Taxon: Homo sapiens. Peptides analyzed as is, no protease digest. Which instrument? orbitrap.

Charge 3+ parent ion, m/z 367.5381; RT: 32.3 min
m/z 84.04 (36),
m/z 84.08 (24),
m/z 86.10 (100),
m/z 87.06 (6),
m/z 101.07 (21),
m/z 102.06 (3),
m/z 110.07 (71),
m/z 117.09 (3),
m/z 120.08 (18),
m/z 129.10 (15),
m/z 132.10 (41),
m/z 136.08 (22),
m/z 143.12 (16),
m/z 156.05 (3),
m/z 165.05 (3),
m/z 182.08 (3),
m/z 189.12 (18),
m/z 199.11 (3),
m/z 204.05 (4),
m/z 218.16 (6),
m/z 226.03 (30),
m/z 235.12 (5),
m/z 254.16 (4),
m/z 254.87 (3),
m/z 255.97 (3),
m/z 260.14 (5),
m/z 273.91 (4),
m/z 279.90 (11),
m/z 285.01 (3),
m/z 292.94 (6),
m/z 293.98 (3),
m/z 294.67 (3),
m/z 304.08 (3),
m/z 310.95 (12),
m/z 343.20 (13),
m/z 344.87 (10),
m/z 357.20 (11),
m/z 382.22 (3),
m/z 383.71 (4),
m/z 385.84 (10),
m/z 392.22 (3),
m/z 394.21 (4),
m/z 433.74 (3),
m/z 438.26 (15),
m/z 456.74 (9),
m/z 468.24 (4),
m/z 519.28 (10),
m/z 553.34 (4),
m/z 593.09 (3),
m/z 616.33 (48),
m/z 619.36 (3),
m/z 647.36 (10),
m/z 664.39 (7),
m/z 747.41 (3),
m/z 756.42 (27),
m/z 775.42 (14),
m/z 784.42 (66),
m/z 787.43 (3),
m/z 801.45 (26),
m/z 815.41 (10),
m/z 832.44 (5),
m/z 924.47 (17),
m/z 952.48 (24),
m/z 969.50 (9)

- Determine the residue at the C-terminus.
  Leucine or isoleucine (L/I).

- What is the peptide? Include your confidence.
  HPRQPPAQGL
Posterior probability: 0.99

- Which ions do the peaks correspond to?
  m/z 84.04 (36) Imm-Q-NH3,
m/z 84.08 (24) unknown,
m/z 86.10 (100) Imm-L/I,
m/z 87.06 (6) unknown,
m/z 101.07 (21) Imm-Q,
m/z 102.06 (3) unknown,
m/z 110.07 (71) Imm-H,
m/z 117.09 (3) unknown,
m/z 120.08 (18) unknown,
m/z 129.10 (15) unknown,
m/z 132.10 (41) y1,
m/z 136.08 (22) unknown,
m/z 143.12 (16) unknown,
m/z 156.05 (3) unknown,
m/z 165.05 (3) unknown,
m/z 182.08 (3) unknown,
m/z 189.12 (18) y2,
m/z 199.11 (3) unknown,
m/z 204.05 (4) unknown,
m/z 218.16 (6) unknown,
m/z 226.03 (30) unknown,
m/z 235.12 (5) b2,
m/z 254.16 (4) int PR,
m/z 254.87 (3) unknown,
m/z 255.97 (3) unknown,
m/z 260.14 (5) b4++,
m/z 273.91 (4) unknown,
m/z 279.90 (11) unknown,
m/z 285.01 (3) unknown,
m/z 292.94 (6) unknown,
m/z 293.98 (3) unknown,
m/z 294.67 (3) unknown,
m/z 304.08 (3) unknown,
m/z 310.95 (12) unknown,
m/z 343.20 (13) unknown,
m/z 344.87 (10) unknown,
m/z 357.20 (11) b6++,
m/z 382.22 (3) int PRQ,
m/z 383.71 (4) b7-H2O++,
m/z 385.84 (10) unknown,
m/z 392.22 (3) unknown,
m/z 394.21 (4) int QPPA,
m/z 433.74 (3) y8++,
m/z 438.26 (15) unknown,
m/z 456.74 (9) b8++,
m/z 468.24 (4) y5-NH3,
m/z 519.28 (10) b4,
m/z 553.34 (4) unknown,
m/z 593.09 (3) unknown,
m/z 616.33 (48) b5,
m/z 619.36 (3) unknown,
m/z 647.36 (10) int PRQPPA,
m/z 664.39 (7) unknown,
m/z 747.41 (3) unknown,
m/z 756.42 (27) a7,
m/z 775.42 (14) unknown,
m/z 784.42 (66) b7,
m/z 787.43 (3) unknown,
m/z 801.45 (26) unknown,
m/z 815.41 (10) unknown,
m/z 832.44 (5) unknown,
m/z 924.47 (17) unknown,
m/z 952.48 (24) b9-NH3,
m/z 969.50 (9) b9

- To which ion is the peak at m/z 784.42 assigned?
  The ion observed at m/z 784.42 is b7. It represents the first 7 residues (HPRQPPA), charge 1+.

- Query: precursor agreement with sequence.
  The theoretical value, m/z 367.5368, yields a relative error of +3.4 ppm.

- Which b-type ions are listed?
  b2, b4, b5, b6, b7, b8 and b9.

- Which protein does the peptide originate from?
  Reduced folate transporter (SLC19A1, P41440), residues 463 to 472.